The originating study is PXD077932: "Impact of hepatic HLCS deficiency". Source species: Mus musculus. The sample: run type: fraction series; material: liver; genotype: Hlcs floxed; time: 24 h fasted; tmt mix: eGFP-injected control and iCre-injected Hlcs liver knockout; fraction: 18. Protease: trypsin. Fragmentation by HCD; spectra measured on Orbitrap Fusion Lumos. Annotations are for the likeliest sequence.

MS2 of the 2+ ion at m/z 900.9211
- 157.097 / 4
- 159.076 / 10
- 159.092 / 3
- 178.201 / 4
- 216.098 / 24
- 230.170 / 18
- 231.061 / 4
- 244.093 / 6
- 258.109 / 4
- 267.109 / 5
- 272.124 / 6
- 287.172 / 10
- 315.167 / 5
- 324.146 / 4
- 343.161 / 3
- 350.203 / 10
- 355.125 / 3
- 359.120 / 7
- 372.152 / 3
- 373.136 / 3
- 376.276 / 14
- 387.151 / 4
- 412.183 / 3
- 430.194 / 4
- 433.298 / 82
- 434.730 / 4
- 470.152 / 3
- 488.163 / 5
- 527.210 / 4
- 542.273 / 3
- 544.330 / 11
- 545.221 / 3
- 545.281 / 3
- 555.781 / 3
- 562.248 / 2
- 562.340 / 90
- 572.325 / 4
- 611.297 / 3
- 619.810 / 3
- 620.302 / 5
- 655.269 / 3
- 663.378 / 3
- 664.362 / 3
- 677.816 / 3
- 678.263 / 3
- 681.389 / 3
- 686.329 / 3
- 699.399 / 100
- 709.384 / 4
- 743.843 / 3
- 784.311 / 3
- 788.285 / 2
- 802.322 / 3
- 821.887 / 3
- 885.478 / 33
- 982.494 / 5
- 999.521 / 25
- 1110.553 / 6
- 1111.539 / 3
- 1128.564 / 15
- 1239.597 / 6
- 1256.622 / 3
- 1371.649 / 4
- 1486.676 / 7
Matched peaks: y1 376.276 | y2 433.298 | y3 562.340 | y4 699.399 | y5 885.478 | y6 999.521 | y7 1128.564 | y8 1256.622 | y9 1371.649 | y9++ 686.329 | y10 1486.676 | y10++ 743.843 | y12++ 821.887 | b2 159.076 | b3 216.098 | b4 315.167 | b5 430.194 | b6 545.221 | b8 802.322 | y3-H2O 544.330 | y4-H2O 681.389 | y6-NH3 982.494 | y7-H2O 1110.553 | y7-NH3 1111.539 | y7-H2O++ 555.781 | y8-NH3 1239.597 | y8-H2O++ 619.810 | y8-NH3++ 620.302 | y9-NH3++ 677.816 | b5-H2O 412.183 | b6-H2O 527.210 | b7-H2O 655.269 | b8-H2O 784.311 | a4 287.172 | internal GV 157.097 | internal DD 231.061 | internal DQ 244.093 | internal QE 258.109 | internal HE 267.109 | internal GVD 272.124 | internal WH 324.146 | internal AGVD 343.161 | internal DQE-H2O 355.125 | internal DDQ 359.120 | internal QEN 372.152 | internal DQE 373.136 | internal GVDD 387.151 | internal DDQE 488.163 | immonium W 159.092 | cleaved tag 230.170
Assignment: SAGVDDQENWHEGK[+229.1629]
Probability correct: 0.99
Other contenders: -
PTMs: a TMT 6/10/11-plex tag on K14; Formula: C73[13C]4H114N21[15N]O28; Theoretical neutral mass: 1799.8277 Da; Backbone bonds with an ion: 12 of 13; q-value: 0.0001; Source protein: Cytosol aminopeptidase (Lap3, Q9CPY7); Location: 105-118; Organism: Mus musculus; Neutral mass: 1799.828 Da